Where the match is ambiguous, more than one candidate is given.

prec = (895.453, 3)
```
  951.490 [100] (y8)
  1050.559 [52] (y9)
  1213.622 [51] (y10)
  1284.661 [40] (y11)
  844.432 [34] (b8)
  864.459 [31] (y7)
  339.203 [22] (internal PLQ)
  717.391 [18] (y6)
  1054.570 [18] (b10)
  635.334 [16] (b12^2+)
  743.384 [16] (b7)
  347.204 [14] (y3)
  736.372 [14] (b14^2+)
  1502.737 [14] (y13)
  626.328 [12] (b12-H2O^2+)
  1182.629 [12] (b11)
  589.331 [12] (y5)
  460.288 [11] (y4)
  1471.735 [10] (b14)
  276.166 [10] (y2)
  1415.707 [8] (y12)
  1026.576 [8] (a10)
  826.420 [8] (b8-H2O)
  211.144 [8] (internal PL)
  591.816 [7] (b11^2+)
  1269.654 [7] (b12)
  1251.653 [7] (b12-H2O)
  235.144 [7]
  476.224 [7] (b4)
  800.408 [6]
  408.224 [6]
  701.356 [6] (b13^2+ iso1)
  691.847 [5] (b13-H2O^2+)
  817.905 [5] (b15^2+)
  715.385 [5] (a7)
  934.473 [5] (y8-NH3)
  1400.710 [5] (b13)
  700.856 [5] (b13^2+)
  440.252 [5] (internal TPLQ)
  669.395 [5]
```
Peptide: GFDRPGITPLQSMAYVSFQELATR, 0.99
Modified residues: none; Intensity explained: 96%; Protein match: Acyl-ACP desaturase (FRAAL0670, Q0RSW0); Taxon: Frankia alni; Measured neutral mass: 2683.337 Da; Stretches of unproven order: G1-R4, P5-I7, P9-L10, T23-R24

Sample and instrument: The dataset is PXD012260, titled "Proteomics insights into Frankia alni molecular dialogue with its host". Organism: Frankia alni ACN14a. Sample details: strain: ACN14a. Proteins were subjected to digestion with trypsin. The mass spectrometer used for acquisition was Q Exactive.